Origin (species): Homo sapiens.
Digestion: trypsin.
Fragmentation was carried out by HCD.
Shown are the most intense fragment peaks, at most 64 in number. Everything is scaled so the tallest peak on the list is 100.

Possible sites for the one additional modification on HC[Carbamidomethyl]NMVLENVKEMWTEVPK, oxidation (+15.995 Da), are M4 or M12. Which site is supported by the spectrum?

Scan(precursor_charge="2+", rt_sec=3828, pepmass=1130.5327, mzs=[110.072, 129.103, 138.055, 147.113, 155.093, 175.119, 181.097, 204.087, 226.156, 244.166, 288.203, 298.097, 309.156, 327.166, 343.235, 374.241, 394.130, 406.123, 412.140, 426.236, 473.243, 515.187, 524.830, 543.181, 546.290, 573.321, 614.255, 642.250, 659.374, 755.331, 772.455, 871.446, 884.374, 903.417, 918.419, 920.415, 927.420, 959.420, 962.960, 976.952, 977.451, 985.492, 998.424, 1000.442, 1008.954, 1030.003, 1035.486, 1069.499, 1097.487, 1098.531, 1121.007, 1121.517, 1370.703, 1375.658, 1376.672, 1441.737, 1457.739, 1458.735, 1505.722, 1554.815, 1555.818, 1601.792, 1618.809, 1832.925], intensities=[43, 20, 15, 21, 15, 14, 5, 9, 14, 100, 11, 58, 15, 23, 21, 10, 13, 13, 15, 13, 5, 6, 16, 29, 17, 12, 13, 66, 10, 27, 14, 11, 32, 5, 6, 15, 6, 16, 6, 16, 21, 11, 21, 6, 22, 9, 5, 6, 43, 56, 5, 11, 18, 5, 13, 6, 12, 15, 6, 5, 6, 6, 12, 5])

Assigned site M12: HC[Carbamidomethyl]NMVLENVKEM[Oxidation]WTEVPK. M12, not M4, is consistent with b5+ at 642.250, b7+ at 884.374 and b9+ at 1097.487.

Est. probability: 99%
Annotation: 110.07 is imm(H); 129.10 is y1-H2O+; 147.11 is y1+; 226.16 is y2-H2O+; 244.17 is y2+; 298.10 is b2+; 343.24 is y3+; 394.13 is b3-H2O+; 406.12 is int C[Carbamidomethyl]NM; 412.14 is b3+; 473.24 is int MVLE; 515.19 is a4+; 543.18 is b4+; 573.32 is y5+; 614.26 is a5+; 642.25 is b5+; 755.33 is b6+; 884.37 is b7+; 959.42 is b15++; 998.42 is b8+; 1000.44 is b16-NH3++; 1008.95 is b16++; 1035.49 is y8+; 1069.50 is a9+; 1097.49 is b9+; 1098.53 is parent-CH4SO++; 1121.52 is parent-H2O++; 1441.74 is y12-CH4SO+; 1505.72 is y12+; 1554.82 is y13-CH4SO+; 1555.82 is y13-CH4SO+ iso1; 1601.79 is y13-NH3+; 1618.81 is y13+